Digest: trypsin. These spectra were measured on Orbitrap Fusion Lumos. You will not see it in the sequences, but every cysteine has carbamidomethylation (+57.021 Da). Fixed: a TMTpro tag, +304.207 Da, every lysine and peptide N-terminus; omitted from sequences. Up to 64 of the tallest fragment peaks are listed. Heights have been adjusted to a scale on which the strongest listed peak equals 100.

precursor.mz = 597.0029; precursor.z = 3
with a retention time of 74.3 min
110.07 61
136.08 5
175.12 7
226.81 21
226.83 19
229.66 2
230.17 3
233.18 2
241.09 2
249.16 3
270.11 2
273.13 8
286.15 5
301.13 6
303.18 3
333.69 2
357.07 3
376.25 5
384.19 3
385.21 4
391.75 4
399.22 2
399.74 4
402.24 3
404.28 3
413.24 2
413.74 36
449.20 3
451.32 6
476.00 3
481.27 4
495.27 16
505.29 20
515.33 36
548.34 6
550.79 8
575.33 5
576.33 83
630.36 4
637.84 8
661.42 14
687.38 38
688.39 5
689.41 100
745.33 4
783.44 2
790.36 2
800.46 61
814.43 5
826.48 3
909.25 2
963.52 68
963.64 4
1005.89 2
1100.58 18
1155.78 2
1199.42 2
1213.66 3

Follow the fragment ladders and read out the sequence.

The precursor m/z of 597.0029 at charge 3+ translates to a neutral mass of 1787.987 Da.

y-ion series, C-terminus onward, starting at 19.018 (water plus a proton):
y1 175.12: +156.10 = R
y2 303.18: +128.06 = Q
y3 402.24: +99.06 = V
y4 515.33: +113.09 = L/I
y5 630.36: +115.03 = D
y6 687.38: +57.02 = G
y7 800.46: +113.08 = L/I
y8 963.52: +163.06 = Y
y9 1100.58: +137.06 = H
y10 1213.66: +113.08 = L/I
Last y -> MH+ (whole peptide): 575.33 = a mass that would fit D + R, after taking off the terminal +304.21

Beginning at a proton (1.007), read the b ions from the N-terminus:
b1 376.25: +375.24 = A with the terminal +304.21
b2 505.29: +129.04 = E
b3 576.33: +71.04 = A
b4 689.41: +113.08 = L/I
b5 826.48: +137.07 = H

The assignment is AEAIHYIGDLVQR, and calculation gives its mass as 1787.985 Da. Caveat: nothing in these steps tells L from I.

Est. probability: 0.99
Assignments:
b(4): 689.41
b(3): 576.33
y(8): 963.52
y(7): 800.46
imm H: 110.07
y(6): 687.38
b(5)^2: 413.74
y(4): 515.33
b(2): 505.29
y(9): 1100.58
b(6)^2: 495.27
a(4): 661.42
b(9)^2: 637.84
y(9)^2: 550.79
internal-HY-28: 273.13
y(1): 175.12
internal-HY: 301.13
a(3): 548.34
imm Y: 136.08
b(1): 376.25
y(2)-17: 286.15
y(5): 630.36
internal-GDLV: 385.21
b(5): 826.48
y(2): 303.18
internal-YIGD: 449.20
y(3): 402.24
y(10): 1213.66
internal-IGDL: 399.22
y(7)-17: 783.44